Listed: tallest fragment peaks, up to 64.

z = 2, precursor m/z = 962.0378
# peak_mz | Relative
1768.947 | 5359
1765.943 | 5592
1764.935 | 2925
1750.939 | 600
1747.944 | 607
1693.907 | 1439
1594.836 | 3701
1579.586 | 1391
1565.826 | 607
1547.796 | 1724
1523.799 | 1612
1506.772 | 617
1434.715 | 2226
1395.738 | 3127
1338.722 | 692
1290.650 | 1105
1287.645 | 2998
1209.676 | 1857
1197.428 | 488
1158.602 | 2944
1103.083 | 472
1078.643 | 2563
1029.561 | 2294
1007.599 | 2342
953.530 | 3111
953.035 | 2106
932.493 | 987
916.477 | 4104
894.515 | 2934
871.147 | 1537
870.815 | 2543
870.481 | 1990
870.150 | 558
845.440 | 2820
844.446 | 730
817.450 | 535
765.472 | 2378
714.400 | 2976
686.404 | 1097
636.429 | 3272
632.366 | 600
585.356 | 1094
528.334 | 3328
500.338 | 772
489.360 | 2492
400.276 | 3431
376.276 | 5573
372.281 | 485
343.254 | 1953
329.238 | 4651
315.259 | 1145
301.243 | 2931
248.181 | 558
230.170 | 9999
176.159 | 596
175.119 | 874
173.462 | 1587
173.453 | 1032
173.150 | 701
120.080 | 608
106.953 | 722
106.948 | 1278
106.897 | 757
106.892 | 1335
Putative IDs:
* (tmt)-VAQGEMALEEFLK(tmt)	high
Modifications: a TMT 6/10/11-plex tag on the N-terminus and a TMT 6/10/11-plex tag on K13; Molecular formula: C81[13C]8H145N17[15N]2O25S; Monoisotopic mass: 1922.0589 Da; Error: +1.1 ppm; Share of listed intensity explained: 68%; Bond coverage: 12 of 12; Species: Homo sapiens; Precursor neutral mass: 1922.061 Da; Specificity: one end was not made by the enzyme
Peak labels: 376.276 = y1 | 489.360 = y2 | 636.429 = y3 | 765.472 = y4 | 894.515 = y5 | 1007.599 = y6 | 1078.643 = y7 | 1209.676 = y8 | 1338.722 = y9 | 1395.738 = y10 | 1523.799 = y11 | 1594.836 = y12 | 329.238 = b1 | 400.276 = b2 | 528.334 = b3 | 585.356 = b4 | 714.400 = b5 | 845.440 = b6 | 916.477 = b7 | 1029.561 = b8 | 1158.602 = b9 | 1287.645 = b10 | 1434.715 = b11 | 1547.796 = b12 | 1506.772 = y11-NH3 | 301.243 = a1 | 372.281 = a2 | 500.338 = a3 | 686.404 = a5 | 817.450 = a6 | 953.035 = precursor-H2O++ | 953.530 = precursor-NH3++ | 120.080 = immonium F | 230.170 = intact tag

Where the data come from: Biological source: Homo sapiens. Sample details: material: sperm from semen; clinical group: normal. Proteins were digested with trypsin. Peptides were fragmented with HCD and the spectra were recorded on Orbitrap Fusion.